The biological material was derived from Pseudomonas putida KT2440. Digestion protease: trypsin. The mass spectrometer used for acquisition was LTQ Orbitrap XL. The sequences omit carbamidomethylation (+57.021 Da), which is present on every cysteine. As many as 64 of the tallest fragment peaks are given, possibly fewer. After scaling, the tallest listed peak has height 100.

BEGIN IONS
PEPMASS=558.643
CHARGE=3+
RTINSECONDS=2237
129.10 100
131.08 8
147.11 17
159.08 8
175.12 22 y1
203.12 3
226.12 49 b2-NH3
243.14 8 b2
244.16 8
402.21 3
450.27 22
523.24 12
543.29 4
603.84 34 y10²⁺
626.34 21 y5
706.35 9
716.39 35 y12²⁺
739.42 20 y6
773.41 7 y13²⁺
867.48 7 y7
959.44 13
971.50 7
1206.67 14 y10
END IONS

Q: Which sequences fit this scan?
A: KNPQPNKQLSNIHR
Assignment confidence: 0.99

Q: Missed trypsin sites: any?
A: 2, C-terminal to K1 and K7.

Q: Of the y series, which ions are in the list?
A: y1, y5, y6, y7, y10, y12 and y13.

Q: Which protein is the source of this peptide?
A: RNA binding protein (PP_4720, Q88DU9), residues 87 to 100.

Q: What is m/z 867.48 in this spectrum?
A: It is y7 at m/z 867.48: the last 7 residues (QLSNIHR), charge 1+.